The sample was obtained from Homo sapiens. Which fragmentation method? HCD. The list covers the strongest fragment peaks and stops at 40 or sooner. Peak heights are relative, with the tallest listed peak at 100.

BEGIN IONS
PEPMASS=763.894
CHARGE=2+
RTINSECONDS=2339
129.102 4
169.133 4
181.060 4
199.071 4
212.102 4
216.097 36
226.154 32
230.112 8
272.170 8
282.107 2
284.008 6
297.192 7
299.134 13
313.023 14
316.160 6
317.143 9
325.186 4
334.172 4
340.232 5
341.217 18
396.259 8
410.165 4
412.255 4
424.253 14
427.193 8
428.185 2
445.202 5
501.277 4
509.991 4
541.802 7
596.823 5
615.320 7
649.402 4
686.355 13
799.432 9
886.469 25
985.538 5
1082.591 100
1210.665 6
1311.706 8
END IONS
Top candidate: SQTQPVSLANTQPR (confidence 99%)
Modified residues: none | Chemical formula: C63H107N21O23 | Theoretical neutral mass: 1525.7849 Da | Intensity explained: 65% | Bond coverage: 10 of 13 | Protein match: Zyxin (ZYX, Q15942)
Marked peaks: y2 (272.170); y4 (501.277); y5 (615.320); y6 (686.355); y7 (799.432); y8 (886.469); y9 (985.538); y10 (1082.591); y10^2+ (541.802); y12 (1311.706); b2 (216.097); b3 (317.143); b4 (445.202); y11-H2O^2+ (596.823); b2-NH3 (199.071); b3-H2O (299.134); b4-H2O (427.193); QT-H2O internal (212.102); QT internal (230.112); QPV internal (325.186)